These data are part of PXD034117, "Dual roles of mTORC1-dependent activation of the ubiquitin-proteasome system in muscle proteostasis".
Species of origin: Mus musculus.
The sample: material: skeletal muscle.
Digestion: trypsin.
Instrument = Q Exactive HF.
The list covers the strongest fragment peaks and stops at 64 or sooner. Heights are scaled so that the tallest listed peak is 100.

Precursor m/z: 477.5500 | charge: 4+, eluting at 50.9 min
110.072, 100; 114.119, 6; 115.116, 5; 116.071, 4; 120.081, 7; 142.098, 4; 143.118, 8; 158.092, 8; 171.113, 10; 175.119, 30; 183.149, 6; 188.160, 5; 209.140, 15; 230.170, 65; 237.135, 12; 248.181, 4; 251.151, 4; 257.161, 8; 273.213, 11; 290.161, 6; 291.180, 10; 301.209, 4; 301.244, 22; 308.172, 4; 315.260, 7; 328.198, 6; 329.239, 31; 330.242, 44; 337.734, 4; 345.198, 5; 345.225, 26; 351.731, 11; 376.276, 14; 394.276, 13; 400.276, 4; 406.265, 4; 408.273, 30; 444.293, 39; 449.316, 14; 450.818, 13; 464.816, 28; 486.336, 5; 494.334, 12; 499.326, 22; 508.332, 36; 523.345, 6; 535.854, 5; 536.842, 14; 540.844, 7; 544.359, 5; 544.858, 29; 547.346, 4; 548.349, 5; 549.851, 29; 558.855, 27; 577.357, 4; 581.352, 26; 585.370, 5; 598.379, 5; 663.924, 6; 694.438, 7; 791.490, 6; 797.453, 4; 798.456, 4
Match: (tmt)-DK(tmt)LLSTPLHVAVR - 90%
Chemical formula: C81[13C]8H153N21[15N]2O22
Theoretical neutral mass: 1906.1770 Da
Mass error: -3.2 ppm
Explained intensity: 63%
Cleavages seen: 11 of 12
Measured neutral mass: 1906.171 Da
Residues whose order the peaks leave open: A11-V12
Fragment matches: 110.072 -> imm. H, 143.118 -> internal VA-28, 158.092 -> y1-17, 171.113 -> internal VA, 175.119 -> y1, 209.140 -> internal HV-28, 230.170 -> whole tag, 237.135 -> internal HV, 251.151 -> internal LH, 257.161 -> y2-17, 291.180 -> y5^2+, 308.172 -> internal HVA, 328.198 -> y3-17, 345.198 -> b1, 345.225 -> y3, 351.731 -> b2^2+, 408.273 -> b3^2+, 444.293 -> y4, 464.816 -> b4^2+, 499.326 -> b5-18^2+, 508.332 -> b5^2+, 549.851 -> b6-18^2+, 558.855 -> b6^2+, 581.352 -> y5, 598.379 -> b7-18^2+, 663.924 -> b8^2+, 694.438 -> y6, 791.490 -> y7